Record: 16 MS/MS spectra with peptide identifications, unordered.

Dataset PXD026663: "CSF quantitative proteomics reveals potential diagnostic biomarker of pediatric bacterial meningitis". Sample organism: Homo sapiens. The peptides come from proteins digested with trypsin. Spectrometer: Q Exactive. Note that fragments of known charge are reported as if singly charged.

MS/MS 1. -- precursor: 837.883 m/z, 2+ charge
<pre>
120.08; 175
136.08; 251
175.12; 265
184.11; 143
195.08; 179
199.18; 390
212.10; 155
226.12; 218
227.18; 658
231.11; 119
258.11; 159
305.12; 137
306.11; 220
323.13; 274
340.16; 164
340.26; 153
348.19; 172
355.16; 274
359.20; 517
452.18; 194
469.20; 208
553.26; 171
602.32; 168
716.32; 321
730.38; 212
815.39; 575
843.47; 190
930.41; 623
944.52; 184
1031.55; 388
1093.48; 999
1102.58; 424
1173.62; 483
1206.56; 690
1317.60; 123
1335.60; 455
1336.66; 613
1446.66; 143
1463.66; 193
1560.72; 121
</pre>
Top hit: NPQELYDVYC(cam)FAR
Conf.: 0.99
Runners-up: n/a
Ion assignments: 120.08 = immonium F; 136.08 = immonium Y; 175.12 = y1; 184.11 = a2; 195.08 = b2-NH3; 212.10 = b2; 226.12 = int. PQ; 258.11 = int. QE; 323.13 = b3-NH3; 340.16 = b3; 355.16 = int. PQE; 452.18 = b4-NH3; 469.20 = b4; 553.26 = y4; 716.32 = y5; 815.39 = y6; 930.41 = y7; 1093.48 = y8; 1206.56 = y9; 1317.60 = y10-H2O; 1335.60 = y10; 1463.66 = y11; 1560.72 = y12

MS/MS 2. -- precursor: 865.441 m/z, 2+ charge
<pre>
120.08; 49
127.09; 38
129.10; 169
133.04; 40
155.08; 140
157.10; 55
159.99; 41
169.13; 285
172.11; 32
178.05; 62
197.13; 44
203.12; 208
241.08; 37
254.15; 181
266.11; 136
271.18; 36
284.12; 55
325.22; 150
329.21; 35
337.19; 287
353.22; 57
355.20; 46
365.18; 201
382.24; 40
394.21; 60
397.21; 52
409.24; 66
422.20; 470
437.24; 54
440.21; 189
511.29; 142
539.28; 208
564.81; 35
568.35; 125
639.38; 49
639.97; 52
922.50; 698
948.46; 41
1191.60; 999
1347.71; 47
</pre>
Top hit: EGPVGVPGDPGEAGPIGPK
Conf.: 0.90
Runners-up: n/a
Ion assignments: 127.09 = int. GP-CO; 129.10 = y1-H2O; 155.08 = int. GP; 157.10 = int. VG; 169.13 = int. PV-CO; 197.13 = int. PV; 254.15 = int. GPV; 266.11 = b3-H2O; 284.12 = b3; 353.22 = int. PVGV; 365.18 = b4-H2O; 422.20 = b5-H2O; 440.21 = b5; 511.29 = a6; 539.28 = b6; 568.35 = y6; 639.38 = y7; 922.50 = y10; 1191.60 = y13

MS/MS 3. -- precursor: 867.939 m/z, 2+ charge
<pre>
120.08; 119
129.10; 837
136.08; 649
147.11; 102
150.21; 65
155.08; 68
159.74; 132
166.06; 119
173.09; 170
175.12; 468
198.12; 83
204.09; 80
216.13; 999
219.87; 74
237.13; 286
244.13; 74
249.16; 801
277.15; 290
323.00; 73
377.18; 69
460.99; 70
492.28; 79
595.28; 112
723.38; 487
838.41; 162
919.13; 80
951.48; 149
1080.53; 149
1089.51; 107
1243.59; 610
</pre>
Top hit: YISKYELDKAFSDR
Conf.: 0.99
Runners-up: n/a
Ion assignments: 120.08 = immonium F; 136.08 = immonium Y; 175.12 = y1; 198.12 = int. SK-H2O; 216.13 = int. SK; 244.13 = int. DK; 249.16 = a2; 277.15 = b2; 377.18 = y3; 492.28 = b4; 595.28 = y5; 723.38 = y6; 838.41 = y7; 951.48 = y8; 1080.53 = y9; 1243.59 = y10

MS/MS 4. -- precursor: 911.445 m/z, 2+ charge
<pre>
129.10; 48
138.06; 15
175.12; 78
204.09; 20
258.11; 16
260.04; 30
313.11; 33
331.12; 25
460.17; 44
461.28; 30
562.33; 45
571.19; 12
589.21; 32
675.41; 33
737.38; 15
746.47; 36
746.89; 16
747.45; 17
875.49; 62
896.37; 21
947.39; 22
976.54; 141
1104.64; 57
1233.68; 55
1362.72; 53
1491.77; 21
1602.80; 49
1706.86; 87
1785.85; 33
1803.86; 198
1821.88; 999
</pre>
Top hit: DSQEEEKTEALTSAKR
Conf.: 0.99
Runners-up: n/a
Ion assignments: 175.12 = y1; 313.11 = b3-H2O; 331.12 = b3; 460.17 = b4; 461.28 = y4; 562.33 = y5; 571.19 = b5-H2O; 589.21 = b5; 675.41 = y6; 737.38 = y13-H2O++; 875.49 = y8; 947.39 = b8; 976.54 = y9; 1104.64 = y10; 1233.68 = y11; 1362.72 = y12; 1491.77 = y13; 1602.80 = y14-NH3; 1706.86 = y15; 1821.88 = p

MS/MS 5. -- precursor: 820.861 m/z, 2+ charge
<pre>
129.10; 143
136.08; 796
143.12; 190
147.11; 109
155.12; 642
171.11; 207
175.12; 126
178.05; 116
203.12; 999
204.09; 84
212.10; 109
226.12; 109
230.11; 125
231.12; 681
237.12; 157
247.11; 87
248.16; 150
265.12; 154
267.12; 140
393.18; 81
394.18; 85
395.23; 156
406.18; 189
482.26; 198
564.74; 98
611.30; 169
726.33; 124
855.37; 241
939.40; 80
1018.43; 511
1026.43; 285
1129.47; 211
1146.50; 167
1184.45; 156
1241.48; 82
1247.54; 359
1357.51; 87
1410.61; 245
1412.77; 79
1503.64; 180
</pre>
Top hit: VMYTQYEDESFTK
Conf.: 0.99
Runners-up: n/a
Ion assignments: 129.10 = y1-H2O; 136.08 = immonium Y; 147.11 = y1; 203.12 = a2; 212.10 = int. TQ-H2O; 230.11 = int. TQ; 231.12 = b2; 237.12 = int. YT-CO; 247.11 = int. YT-H2O; 248.16 = y2; 265.12 = int. YT; 393.18 = int. YTQ; 394.18 = b3; 395.23 = y3; 482.26 = y4; 564.74 = y9-H2O++; 611.30 = y5; 726.33 = y6; 855.37 = y7; 1018.43 = y8; 1129.47 = y9-NH3; 1146.50 = y9; 1247.54 = y10; 1410.61 = y11

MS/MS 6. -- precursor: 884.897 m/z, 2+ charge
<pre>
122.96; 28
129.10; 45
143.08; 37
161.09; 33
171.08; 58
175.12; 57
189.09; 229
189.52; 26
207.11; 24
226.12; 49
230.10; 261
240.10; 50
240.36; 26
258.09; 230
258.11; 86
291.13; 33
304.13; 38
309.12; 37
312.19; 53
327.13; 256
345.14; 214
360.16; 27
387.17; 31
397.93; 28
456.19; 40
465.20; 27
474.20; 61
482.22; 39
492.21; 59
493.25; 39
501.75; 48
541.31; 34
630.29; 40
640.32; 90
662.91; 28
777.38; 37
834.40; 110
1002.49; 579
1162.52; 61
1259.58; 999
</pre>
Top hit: STSSFPC(cam)PAGHFNGFR
Conf.: 0.99
Runners-up: n/a
Ion assignments: 161.09 = a2; 171.08 = b2-H2O; 175.12 = y1; 189.09 = b2; 226.12 = int. PAG; 345.14 = b4-H2O; 492.21 = b5-H2O; 493.25 = y4; 501.75 = y9++; 630.29 = y11++; 640.32 = y5; 777.38 = y6; 834.40 = y7; 1002.49 = y9; 1162.52 = y10; 1259.58 = y11

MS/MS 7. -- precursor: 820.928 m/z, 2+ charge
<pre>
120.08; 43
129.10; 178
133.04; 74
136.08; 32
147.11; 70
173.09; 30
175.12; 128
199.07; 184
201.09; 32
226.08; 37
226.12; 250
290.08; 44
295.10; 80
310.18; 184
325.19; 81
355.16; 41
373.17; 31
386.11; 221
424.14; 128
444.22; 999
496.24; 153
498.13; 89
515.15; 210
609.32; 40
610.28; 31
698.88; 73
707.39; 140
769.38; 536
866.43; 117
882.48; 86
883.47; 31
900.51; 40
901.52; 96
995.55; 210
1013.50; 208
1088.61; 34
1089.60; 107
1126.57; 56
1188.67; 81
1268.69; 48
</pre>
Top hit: EAATSSVLLPLDPGDR
Conf.: 0.90
Runners-up: n/a
Ion assignments: 173.09 = a2; 175.12 = y1; 201.09 = b2; 355.16 = b4-H2O; 373.17 = b4; 444.22 = y4; 769.38 = y7; 882.48 = y8; 995.55 = y9; 1268.69 = y12

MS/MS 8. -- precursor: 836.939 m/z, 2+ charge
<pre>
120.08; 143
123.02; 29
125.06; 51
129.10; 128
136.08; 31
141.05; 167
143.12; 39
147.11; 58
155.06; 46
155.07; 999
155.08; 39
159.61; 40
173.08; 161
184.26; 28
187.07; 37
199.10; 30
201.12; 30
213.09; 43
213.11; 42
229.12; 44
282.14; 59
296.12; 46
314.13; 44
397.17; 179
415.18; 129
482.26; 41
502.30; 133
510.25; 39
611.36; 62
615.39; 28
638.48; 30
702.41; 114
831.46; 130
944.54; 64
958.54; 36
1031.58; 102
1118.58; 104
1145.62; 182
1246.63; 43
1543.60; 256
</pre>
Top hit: EGLDINSLESLGQGIK
Conf.: 0.99
Runners-up: n/a
Ion assignments: 129.10 = y1-H2O; 147.11 = y1; 187.07 = b2; 282.14 = b3-H2O; 397.17 = b4-H2O; 415.18 = b4; 502.30 = y5; 510.25 = b5-H2O; 615.39 = y6; 702.41 = y7; 831.46 = y8; 944.54 = y9; 1031.58 = y10; 1145.62 = y11

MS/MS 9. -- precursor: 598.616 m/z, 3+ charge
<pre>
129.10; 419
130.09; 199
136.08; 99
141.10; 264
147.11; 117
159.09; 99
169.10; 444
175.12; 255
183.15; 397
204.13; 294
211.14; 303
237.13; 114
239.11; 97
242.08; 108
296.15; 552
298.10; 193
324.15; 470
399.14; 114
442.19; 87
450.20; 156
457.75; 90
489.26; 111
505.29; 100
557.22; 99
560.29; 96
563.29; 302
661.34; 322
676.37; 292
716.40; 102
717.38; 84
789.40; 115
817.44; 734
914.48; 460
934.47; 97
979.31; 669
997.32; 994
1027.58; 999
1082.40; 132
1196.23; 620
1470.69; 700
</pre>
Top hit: HWPSEQDPEKAWGAR
Conf.: 0.90
Runners-up: n/a
Ion assignments: 159.09 = immonium W; 175.12 = y1; 296.15 = a2; 324.15 = b2; 442.19 = int. PSEQ; 457.75 = y8++; 489.26 = y4; 557.22 = int. PSEQD; 560.29 = y5; 914.48 = y8; 1470.69 = y13

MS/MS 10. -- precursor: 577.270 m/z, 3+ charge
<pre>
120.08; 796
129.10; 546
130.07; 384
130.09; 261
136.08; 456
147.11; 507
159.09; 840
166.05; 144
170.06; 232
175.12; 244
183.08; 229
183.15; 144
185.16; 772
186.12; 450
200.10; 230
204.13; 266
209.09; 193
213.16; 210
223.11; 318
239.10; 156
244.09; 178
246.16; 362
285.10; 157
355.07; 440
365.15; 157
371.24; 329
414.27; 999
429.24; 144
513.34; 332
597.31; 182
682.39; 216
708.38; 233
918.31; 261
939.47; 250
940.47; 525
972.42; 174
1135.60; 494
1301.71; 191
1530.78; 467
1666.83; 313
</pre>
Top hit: M(ox)HC(cam)SAEGEWLVPIGK
Conf.: 0.90
Runners-up: n/a
Ion assignments: 129.10 = y1-H2O; 130.09 = y1-NH3; 147.11 = y1; 159.09 = immonium W; 186.12 = y2-H2O; 204.13 = y2; 285.10 = b2; 414.27 = y4; 513.34 = y5; 918.31 = b8

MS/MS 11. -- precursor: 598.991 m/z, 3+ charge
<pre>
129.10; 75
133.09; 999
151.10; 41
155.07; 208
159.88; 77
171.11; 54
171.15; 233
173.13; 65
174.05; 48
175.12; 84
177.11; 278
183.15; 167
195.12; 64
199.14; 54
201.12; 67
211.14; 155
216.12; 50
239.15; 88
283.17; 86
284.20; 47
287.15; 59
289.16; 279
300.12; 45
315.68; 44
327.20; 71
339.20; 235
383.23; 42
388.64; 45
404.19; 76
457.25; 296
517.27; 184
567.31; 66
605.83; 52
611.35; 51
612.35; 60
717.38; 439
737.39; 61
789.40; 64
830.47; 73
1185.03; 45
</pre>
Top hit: LDPIQPSDVLSLLDNR
Conf.: 0.99
Runners-up: n/a
Ion assignments: 175.12 = y1; 201.12 = a2; 289.16 = y2; 300.12 = int. PSD; 315.68 = y5++; 339.20 = int. PIQ; 404.19 = y3; 517.27 = y4; 567.31 = b5; 605.83 = y11-H2O++; 612.35 = y5-H2O; 717.38 = y6; 830.47 = y7

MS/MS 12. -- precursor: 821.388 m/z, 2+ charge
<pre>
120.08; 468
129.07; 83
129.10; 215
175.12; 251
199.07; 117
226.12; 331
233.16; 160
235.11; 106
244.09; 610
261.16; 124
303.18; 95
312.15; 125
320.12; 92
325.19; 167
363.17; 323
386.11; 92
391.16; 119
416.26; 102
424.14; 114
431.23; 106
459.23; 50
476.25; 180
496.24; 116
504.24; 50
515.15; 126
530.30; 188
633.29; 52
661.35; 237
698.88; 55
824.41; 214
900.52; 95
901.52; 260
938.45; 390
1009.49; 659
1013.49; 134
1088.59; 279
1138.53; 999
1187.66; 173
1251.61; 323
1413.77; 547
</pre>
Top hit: AGDFLEANYMNLQR
Conf.: 0.99
Runners-up: n/a
Ion assignments: 120.08 = immonium F; 129.07 = b2; 175.12 = y1; 233.16 = int. FL-CO; 244.09 = b3; 261.16 = int. FL; 303.18 = y2; 320.12 = int. GDF; 363.17 = a4; 391.16 = b4; 416.26 = y3; 476.25 = a5; 504.24 = b5; 530.30 = y4; 633.29 = b6; 661.35 = y5; 824.41 = y6; 938.45 = y7; 1009.49 = y8; 1138.53 = y9; 1251.61 = y10

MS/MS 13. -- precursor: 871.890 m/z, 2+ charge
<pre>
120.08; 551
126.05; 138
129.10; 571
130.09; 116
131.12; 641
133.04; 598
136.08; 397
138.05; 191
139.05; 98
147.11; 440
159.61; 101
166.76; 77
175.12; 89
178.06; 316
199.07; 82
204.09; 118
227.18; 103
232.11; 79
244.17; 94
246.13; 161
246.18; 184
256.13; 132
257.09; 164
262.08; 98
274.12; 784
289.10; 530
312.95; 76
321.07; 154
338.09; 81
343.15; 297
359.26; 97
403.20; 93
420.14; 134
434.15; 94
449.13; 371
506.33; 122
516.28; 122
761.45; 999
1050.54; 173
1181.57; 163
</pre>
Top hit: LC(cam)C(cam)QMC(cam)EPGTFLVK
Conf.: 0.99
Runners-up: n/a
Ion assignments: 120.08 = immonium F; 129.10 = y1-H2O; 130.09 = y1-NH3; 133.04 = immonium C(cam); 147.11 = y1; 246.13 = a2; 246.18 = y2; 256.13 = int. PGT; 274.12 = b2; 359.26 = y3; 403.20 = int. PGTF; 420.14 = int. C(cam)QM; 434.15 = b3; 449.13 = int. C(cam)C(cam)Q; 506.33 = y4; 516.28 = int. PGTFL; 761.45 = y7; 1050.54 = y9; 1181.57 = y10

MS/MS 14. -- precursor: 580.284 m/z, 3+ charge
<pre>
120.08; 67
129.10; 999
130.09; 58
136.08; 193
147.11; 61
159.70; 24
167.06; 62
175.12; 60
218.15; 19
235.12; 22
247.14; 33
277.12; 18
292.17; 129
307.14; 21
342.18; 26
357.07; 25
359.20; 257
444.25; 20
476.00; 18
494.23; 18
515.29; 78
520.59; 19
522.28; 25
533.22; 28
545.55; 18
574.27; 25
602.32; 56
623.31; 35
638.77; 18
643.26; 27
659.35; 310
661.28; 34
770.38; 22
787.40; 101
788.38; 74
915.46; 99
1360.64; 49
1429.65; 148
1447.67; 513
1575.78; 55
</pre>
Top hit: YKSDSDKQQGSGVPSR
Conf.: 0.99
Runners-up: n/a
Ion assignments: 136.08 = immonium Y; 175.12 = y1; 292.17 = b2; 342.18 = y3-NH3; 359.20 = y3; 494.23 = b4; 515.29 = y5; 522.28 = y10++; 574.27 = p-H2O+++; 602.32 = y6; 623.31 = y12++; 659.35 = y7; 770.38 = y8-NH3; 787.40 = y8; 788.38 = y15++; 915.46 = y9; 1360.64 = y13; 1429.65 = y14-H2O; 1447.67 = y14; 1575.78 = y15

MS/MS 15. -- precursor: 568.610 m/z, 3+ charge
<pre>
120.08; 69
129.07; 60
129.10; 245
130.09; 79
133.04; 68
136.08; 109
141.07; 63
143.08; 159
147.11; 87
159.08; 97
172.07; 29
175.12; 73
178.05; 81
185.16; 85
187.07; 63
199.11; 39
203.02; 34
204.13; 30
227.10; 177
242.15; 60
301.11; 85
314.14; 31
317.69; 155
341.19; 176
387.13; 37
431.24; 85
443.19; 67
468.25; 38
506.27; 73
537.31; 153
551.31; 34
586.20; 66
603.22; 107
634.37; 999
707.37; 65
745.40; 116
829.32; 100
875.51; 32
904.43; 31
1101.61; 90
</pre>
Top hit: AAGNEC(cam)PELQPPVHGK
Conf.: 0.99
Runners-up: n/a
Ion assignments: 129.07 = int. AG; 129.10 = y1-H2O; 130.09 = y1-NH3; 133.04 = immonium C(cam); 143.08 = b2; 147.11 = y1; 172.07 = int. GN; 199.11 = int. PE-CO; 204.13 = y2; 227.10 = int. PE; 242.15 = int. LQ; 301.11 = int. GNE; 314.14 = b4; 317.69 = y6++; 341.19 = y3; 387.13 = int. EC(cam)P; 431.24 = int. PPVH; 443.19 = b5; 468.25 = int. PELQ; 537.31 = y5; 551.31 = y10++; 586.20 = b6-NH3; 603.22 = b6; 634.37 = y6; 745.40 = y7-NH3; 829.32 = b8; 875.51 = y8; 1101.61 = y10

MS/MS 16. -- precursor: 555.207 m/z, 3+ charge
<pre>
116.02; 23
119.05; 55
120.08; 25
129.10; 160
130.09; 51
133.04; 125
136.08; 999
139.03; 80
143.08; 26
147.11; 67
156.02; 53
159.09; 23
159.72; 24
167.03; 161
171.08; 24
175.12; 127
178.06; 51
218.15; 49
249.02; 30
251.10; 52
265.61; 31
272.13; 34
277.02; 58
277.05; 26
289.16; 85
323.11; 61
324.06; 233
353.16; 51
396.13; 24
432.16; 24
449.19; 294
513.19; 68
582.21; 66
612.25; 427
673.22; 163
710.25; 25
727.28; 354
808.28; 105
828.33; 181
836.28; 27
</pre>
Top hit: NTHC(cam)C(cam)YTDYC(cam)NR
Conf.: 0.99
Runners-up: n/a
Ion assignments: 133.04 = immonium C(cam); 136.08 = immonium Y; 175.12 = y1; 272.13 = y2-NH3; 289.16 = y2; 353.16 = b3; 432.16 = y3-NH3; 449.19 = y3; 513.19 = b4; 612.25 = y4; 673.22 = b5; 710.25 = y5-NH3; 727.28 = y5; 808.28 = a6; 828.33 = y6; 836.28 = b6